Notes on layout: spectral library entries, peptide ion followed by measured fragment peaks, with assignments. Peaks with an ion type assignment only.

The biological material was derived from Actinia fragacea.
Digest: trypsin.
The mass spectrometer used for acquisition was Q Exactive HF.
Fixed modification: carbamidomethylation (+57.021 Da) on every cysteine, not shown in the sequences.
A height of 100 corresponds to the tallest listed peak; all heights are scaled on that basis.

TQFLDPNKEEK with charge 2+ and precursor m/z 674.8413
101.071 14% (imm. Q)
120.080 13% (imm. F)
129.102 66% (y1-H2O)
130.086 16% (y1-NH3)
147.112 33% (y1)
212.102 15% (b2-H2O)
213.087 8% (b2-NH3)
230.113 100% (b2)
258.143 10% (y2-H2O)
276.153 12% (y2)
327.128 8% (int(DPN))
372.696 9% (y6^2)
377.180 20% (b3)
387.186 11% (y3-H2O)
598.277 10% (int(PNKEE))
744.385 83% (y6)
859.414 37% (y7)
972.490 23% (y8)
1102.535 9% (y9-NH3)
1119.564 61% (y9)
Conf.: almost certain, 99%

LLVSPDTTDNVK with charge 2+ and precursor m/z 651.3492
129.102 13% (y1-H2O)
130.086 4% (y1-NH3)
147.112 10% (y1)
159.112 5% (int(VS-CO))
185.091 4% (int(SP))
185.164 6% (int(LV-CO))
187.107 17% (int(VS))
199.180 91% (a2)
213.086 6% (int(PD))
213.159 6% (int(LV))
227.174 100% (b2)
300.191 5% (int(LVS))
326.243 12% (b3)
360.223 9% (y3)
395.264 4% (b4-H2O)
413.274 5% (b4)
436.211 6% (y8-H2O^2)
445.215 35% (y8^2)
475.247 8% (y4)
488.731 9% (y9^2)
530.208 5% (int(PDTTD))
576.300 7% (y5)
677.344 20% (y6)
792.370 12% (y7)
889.422 71% (y8)
958.445 5% (y9-H2O)
976.454 68% (y9)
1075.524 50% (y10)
1188.611 5% (y11)
Conf.: almost certain, 99%